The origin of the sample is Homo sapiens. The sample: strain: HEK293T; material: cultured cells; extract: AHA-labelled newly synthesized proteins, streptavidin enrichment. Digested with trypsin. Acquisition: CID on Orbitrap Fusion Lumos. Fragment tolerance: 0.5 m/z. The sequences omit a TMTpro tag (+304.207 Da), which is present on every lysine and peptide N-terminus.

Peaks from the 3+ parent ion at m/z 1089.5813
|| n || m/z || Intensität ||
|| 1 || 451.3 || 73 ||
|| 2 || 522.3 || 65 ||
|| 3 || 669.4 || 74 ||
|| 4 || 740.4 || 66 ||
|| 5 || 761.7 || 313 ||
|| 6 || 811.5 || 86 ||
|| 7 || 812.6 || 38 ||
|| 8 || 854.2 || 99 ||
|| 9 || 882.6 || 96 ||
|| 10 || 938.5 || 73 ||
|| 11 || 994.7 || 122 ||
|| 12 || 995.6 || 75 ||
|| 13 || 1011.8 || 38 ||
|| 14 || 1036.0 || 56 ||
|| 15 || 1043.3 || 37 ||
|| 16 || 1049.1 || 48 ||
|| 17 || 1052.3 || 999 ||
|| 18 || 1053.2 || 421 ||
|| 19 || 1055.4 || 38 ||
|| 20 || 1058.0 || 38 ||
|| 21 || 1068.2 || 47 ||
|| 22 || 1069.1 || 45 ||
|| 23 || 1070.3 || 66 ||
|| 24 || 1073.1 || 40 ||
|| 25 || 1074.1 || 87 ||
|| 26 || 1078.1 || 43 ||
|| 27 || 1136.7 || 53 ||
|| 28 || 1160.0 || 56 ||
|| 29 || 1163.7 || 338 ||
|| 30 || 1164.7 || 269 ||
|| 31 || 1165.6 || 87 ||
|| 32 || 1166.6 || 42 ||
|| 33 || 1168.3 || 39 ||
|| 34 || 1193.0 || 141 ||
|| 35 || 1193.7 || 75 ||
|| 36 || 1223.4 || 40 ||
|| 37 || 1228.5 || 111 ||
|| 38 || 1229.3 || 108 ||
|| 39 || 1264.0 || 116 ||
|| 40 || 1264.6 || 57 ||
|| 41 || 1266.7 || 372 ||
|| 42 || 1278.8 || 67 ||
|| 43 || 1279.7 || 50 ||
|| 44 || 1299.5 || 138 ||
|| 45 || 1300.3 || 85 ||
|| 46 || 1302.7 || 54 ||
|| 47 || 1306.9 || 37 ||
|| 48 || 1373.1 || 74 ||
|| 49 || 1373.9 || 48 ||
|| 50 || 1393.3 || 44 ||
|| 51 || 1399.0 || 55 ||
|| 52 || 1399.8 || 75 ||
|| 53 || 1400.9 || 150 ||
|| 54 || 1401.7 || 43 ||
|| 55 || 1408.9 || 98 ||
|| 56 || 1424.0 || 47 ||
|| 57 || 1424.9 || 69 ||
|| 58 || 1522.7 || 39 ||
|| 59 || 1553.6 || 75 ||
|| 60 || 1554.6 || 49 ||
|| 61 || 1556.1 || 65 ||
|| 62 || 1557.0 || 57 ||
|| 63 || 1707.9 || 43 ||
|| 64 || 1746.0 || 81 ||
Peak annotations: 1052.3 b17++ or b6, 1163.7 y9, 761.7 b11++, 1164.7 y9 isotope, 1193.0 b20++, 1299.5 b23++, 994.7 y18-NH3++ or b16++, 1264.0 b22++, 1228.5 b21++, 854.2 b13++, 1408.9 b25++, 882.6 y6, 811.5 y5, 1746.0 y15, 1373.1 b24++, 669.4 y3, 451.3 y1, 938.5 b15++, 1278.8 y10, 740.4 y4, 522.3 y2, 1136.7 b19++, 1279.7 y10 isotope, 1707.9 b13, 812.6 y5 isotope
Candidate sequences:
#1 DYTRPDLPSGDGQ[+0.9840]PALDPAIAAAFAK | toss-up, 55%
#2 DYTR[+0.9840]PDLPSGDGQPALDPAIAAAFAK | long shot, 20%
Positional isomers that this scan does not fully resolve.
Observed mass: 3265.722 Da